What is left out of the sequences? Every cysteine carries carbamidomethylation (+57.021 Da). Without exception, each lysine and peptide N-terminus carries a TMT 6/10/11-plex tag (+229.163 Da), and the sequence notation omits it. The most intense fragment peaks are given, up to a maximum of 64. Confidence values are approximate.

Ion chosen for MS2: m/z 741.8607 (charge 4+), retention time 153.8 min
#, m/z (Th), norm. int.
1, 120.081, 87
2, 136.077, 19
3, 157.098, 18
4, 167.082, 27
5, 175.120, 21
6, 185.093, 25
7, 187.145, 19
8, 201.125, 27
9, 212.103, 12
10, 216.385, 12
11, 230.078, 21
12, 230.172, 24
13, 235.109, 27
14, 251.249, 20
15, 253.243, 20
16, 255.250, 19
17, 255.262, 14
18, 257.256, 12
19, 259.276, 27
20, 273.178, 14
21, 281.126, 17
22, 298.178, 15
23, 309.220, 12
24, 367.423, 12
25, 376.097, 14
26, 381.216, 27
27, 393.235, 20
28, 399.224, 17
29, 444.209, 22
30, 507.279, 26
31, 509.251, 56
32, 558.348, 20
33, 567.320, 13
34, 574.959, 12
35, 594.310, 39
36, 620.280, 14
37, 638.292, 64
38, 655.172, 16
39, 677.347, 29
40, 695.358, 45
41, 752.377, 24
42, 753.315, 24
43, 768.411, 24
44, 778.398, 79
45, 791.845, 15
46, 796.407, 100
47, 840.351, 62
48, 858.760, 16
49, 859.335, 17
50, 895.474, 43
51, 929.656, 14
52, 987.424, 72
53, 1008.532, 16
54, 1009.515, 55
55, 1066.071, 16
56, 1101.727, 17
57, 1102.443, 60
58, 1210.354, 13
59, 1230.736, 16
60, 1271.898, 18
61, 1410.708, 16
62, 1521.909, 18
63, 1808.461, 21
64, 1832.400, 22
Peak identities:
- y1, 175.120
- y4, 509.251
- y5, 638.292
- y6, 753.315
- y7, 840.351
- y8, 987.424
- y9, 1102.443
- b1, 393.235
- b3, 507.279
- b4, 594.310
- b5, 695.358
- b6, 796.407
- b7, 895.474
- b8, 1009.515
- y5-18, 620.280
- b5-18, 677.347
- b6-18, 778.398
- a6, 768.411
- int. PS-28, 157.098
- int. PS-18, 167.082
- int. PS, 185.093
- int. TV, 201.125
- int. NP, 212.103
- int. ND, 230.078
- int. FS, 235.109
- int. PSL, 298.178
- int. PSLT, 399.224
- int. TIND, 444.209
- imm(F), 120.081
- imm(Y), 136.077
- cleaved tag, 230.172
Proposed peptide: YGGSTTVNPSLTINDLDFSDEGNYR
Estimated confidence: 90%
Molecular formula: C125[13C]4H195N32[15N]O47; Monoisotopic mass: 2963.3988 Da; Precursor error: +5.0 ppm; Explained intensity: 68%; Cleavages seen: 14 of 24; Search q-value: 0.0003; Species: Mytilus galloprovincialis; Neutral mass: 2963.414 Da

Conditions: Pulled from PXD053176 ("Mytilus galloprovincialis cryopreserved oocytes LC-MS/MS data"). In terms of species, the sample is from Mytilus galloprovincialis. The sample: material: oocytes; multiplexed conditions: seawater control, DMSO 1.5 M, ethylene glycol 1.5 M, each cryoprotectant with flash freezing or monitored slow freezing; fraction: 3. Digested with trypsin. Acquisition was done on LTQ Orbitrap Elite.